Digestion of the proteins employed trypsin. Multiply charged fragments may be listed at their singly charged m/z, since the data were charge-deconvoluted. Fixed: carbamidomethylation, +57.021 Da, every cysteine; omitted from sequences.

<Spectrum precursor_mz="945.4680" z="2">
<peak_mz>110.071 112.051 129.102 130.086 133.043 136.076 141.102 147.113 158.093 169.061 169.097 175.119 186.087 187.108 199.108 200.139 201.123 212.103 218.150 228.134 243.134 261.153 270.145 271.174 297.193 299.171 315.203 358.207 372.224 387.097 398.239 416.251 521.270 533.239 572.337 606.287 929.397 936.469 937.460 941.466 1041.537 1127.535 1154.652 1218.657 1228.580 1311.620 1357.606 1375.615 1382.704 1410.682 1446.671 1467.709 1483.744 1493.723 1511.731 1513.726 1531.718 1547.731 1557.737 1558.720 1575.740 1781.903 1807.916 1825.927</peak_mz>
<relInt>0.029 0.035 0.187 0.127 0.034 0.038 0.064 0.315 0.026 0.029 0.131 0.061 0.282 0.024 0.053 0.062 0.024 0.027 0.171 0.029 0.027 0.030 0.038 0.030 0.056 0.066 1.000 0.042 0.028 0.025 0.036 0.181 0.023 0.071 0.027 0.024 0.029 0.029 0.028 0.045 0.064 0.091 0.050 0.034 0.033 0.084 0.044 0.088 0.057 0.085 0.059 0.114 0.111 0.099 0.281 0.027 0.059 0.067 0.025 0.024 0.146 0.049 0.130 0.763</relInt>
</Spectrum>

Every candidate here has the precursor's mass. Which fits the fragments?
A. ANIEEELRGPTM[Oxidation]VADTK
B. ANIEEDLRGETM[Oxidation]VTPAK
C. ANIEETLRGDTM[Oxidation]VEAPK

B

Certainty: 0.99
Fragment annotation: y1 +K at 147.113, y2 +A at 218.150, y3 +P at 315.203, y4 +T at 416.251, y11 at 1218.657, b2 +AN at 186.087, b3 +I at 299.171, b8 at 941.466, b10 +GE at 1127.535, b11 +T at 1228.580, b12 +M[Oxidation] at 1375.615, b14 +VT at 1575.740, y1-H2O at 129.102, y1-NH3 at 130.086, y2-H2O at 200.139, y2-NH3 at 201.123, y3-H2O at 297.193, y4-H2O at 398.239, y11-CH4SO at 1154.652, b2-NH3 at 169.061, b11-NH3++ at 606.287, b12-CH4SO at 1311.620, b12-H2O at 1357.606, b13-CH4SO at 1410.682, b14-CH4SO at 1511.731, a2 at 158.093, a3 at 271.174, a14 at 1547.731, precursor-H2O++ at 936.469, PA-CO internal at 141.102, PA internal at 169.097, TP internal at 199.108, NI internal at 228.134, IE internal at 243.134, TPA internal at 270.145